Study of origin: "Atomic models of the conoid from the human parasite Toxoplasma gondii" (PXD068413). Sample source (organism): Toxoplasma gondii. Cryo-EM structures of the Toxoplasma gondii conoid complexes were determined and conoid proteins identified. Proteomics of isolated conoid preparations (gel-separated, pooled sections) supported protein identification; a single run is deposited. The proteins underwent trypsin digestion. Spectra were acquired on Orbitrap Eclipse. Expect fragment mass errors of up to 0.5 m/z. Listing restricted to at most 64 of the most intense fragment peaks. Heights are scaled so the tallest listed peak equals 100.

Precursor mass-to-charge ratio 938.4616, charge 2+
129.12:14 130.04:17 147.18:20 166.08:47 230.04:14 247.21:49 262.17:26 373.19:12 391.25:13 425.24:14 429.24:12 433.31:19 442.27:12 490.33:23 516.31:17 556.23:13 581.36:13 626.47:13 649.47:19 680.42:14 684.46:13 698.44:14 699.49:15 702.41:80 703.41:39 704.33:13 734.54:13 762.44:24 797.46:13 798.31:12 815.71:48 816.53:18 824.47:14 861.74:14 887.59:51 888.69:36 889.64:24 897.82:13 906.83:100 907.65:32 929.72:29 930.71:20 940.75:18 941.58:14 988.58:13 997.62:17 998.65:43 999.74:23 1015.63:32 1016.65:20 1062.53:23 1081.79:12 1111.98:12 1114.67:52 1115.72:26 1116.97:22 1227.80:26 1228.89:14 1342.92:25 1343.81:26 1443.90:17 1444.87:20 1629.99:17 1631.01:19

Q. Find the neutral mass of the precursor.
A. A neutral mass of 1874.909 Da follows from (m/z − 1.00728) × 2.

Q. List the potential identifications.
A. VM[Oxidation]WTDLVQGKPDVEDK, high

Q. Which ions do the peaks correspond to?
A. 129.12 y1-H2O, 147.18 y1, 247.21 b2, 262.17 y2, 391.25 y3, 433.31 b3, 490.33 y4, 516.31 b4-H2O, 649.47 b5, 684.46 y6-H2O, 702.41 y6, 703.41 y6 isotope, 734.54 a6 or b13-H2O++, 762.44 b6, 815.71 y14++, 887.59 y8, 888.69 y8 isotope, 929.72 prec-H2O++, 997.62 y9-H2O, 1015.63 y9, 1016.65 y9 isotope, 1114.67 y10, 1115.72 y10 isotope, 1227.80 y11, 1228.89 y11 isotope, 1342.92 y12, 1343.81 y12 isotope, 1443.90 y13, 1629.99 y14, 1631.01 y14 isotope

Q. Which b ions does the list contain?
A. b2, b3, b5 and b6.